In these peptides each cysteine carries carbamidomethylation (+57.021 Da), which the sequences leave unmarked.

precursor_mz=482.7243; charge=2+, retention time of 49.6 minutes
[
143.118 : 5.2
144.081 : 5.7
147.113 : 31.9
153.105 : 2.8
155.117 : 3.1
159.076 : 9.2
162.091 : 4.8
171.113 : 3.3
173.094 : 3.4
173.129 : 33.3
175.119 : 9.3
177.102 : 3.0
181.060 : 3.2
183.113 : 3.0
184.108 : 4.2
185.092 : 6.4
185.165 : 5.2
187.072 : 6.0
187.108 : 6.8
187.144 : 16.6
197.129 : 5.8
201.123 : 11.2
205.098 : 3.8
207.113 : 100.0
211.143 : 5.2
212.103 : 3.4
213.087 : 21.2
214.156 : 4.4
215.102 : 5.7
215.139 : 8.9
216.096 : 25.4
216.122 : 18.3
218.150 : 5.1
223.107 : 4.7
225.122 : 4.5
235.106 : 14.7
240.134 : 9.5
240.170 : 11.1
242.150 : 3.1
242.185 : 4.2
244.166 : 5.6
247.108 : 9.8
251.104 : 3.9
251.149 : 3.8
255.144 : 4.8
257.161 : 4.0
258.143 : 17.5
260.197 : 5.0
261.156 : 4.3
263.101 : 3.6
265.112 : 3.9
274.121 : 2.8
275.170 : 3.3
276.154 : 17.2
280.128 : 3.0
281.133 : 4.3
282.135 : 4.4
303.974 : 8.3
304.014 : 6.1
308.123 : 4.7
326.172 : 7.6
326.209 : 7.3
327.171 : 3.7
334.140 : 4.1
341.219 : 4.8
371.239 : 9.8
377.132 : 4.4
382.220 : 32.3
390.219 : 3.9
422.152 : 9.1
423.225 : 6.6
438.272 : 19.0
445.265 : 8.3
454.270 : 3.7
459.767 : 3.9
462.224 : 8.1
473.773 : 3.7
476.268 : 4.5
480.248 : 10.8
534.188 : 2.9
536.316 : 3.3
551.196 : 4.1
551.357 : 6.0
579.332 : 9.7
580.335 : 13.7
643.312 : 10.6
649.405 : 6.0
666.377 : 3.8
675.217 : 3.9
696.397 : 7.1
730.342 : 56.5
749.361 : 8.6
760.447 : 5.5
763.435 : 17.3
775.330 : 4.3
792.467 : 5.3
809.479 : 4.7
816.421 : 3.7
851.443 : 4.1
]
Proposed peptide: SFSYGFEK, 99%
Modified residues: none | Calculated mass: 963.4338 Da | Precursor error: +0.3 ppm | Cleavages seen: 6 of 7 | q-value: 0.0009 | Neutral mass: 963.434 Da | Order not shown by the fragments: S1-F2
Peaks accounted for: a2+ 207.11; y6+ 730.34; y1+ 147.11; y2-H2O+ 258.14; y2+ 276.15; b2+ 235.11; y4+ 480.25; y5+ 643.31; y3+ 423.23; int(SYG) 308.12; int(GFE) 334.14
Probable second peptide in the scan: SLPDLPPPK (2+, m/z 482.28): b2+ 201.12; y2+ 244.17; y3+ 341.22; y4+ 438.27; y5+ 551.36; y7+ 763.44

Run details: Derived from Bos taurus. Cleaved with trypsin. Fragmentation was carried out by HCD, with Q Exactive as the instrument.